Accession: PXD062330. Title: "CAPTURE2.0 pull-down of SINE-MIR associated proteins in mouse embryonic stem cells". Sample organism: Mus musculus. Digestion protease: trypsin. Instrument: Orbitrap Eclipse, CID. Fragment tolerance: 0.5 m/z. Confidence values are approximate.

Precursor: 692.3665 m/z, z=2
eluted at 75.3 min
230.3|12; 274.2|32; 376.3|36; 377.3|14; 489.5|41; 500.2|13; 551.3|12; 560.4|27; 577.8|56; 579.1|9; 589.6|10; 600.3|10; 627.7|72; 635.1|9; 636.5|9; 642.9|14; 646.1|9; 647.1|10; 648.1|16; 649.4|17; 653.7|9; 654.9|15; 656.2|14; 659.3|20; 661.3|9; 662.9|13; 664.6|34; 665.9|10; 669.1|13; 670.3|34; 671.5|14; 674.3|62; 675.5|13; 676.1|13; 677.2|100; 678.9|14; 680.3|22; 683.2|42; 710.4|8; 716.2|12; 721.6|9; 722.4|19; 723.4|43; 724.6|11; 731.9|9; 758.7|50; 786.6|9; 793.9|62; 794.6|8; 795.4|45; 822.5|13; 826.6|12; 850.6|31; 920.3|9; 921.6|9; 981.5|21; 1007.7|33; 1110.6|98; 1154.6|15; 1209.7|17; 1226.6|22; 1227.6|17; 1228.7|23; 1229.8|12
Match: (tmt)-FSSLMWEVR (confidence 99%)
Elemental formula: C61[13C]4H99N14[15N]O16S; Calculated monoisotopic mass: 1382.7219 Da; Explained intensity: 23%; Bond coverage: 7 of 8; From protein: PH-interacting protein (Phip, Q8VDD9); Organism: Mus musculus; Neutral mass: 1382.718 Da
Identified fragments: {"1110.6": "b7", "795.4": "b5", "683.2": "p-H2O++", "664.6": "b4", "1007.7": "y8", "274.2": "y2", "981.5": "b6", "1209.7": "b8", "377.3": "b1", "551.3": "b3"}